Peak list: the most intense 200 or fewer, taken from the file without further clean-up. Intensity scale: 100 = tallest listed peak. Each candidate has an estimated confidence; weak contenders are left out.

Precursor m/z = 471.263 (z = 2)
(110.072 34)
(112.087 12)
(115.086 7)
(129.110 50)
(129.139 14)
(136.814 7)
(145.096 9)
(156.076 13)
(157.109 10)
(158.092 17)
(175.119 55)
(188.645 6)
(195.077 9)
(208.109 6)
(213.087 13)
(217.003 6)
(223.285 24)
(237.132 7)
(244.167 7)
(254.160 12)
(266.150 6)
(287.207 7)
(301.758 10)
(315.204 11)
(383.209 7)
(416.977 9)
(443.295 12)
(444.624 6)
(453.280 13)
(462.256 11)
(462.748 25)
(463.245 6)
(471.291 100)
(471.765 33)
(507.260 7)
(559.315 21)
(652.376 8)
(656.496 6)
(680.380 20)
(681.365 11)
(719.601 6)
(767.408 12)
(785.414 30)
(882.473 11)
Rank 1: RPEPSLSR
Match probability: 95%
Intensity explained: 36%
Backbone bonds with an ion: 5 of 7
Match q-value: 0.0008
Order taken from the database: P4-L6
Interpreted peaks: immonium R-NH3 = 112.087, y1-H2O = 157.109, y1-NH3 = 158.092, y1 = 175.119, b2-NH3 = 237.132, b2 = 254.160, b3 = 383.209, precursor-H2O²⁺ = 462.256, precursor-NH3²⁺ = 462.748, precursor-NH3²⁺+i = 463.245, y5 = 559.315, a6 = 652.376, b6 = 680.380, b7 = 767.408, y7 = 785.414

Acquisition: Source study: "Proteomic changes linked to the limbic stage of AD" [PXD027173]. Species sampled: Homo sapiens. Conditions of this sample: material: brain tissue, entorhinal cortex; clinical group: Alzheimer's disease (Braak stage III-IV); extract: NAS-d3 chemical acetylation, unenriched peptides (global proteome and acetylome). The proteins underwent trypsin digestion. Acquisition: HCD on Q Exactive HF.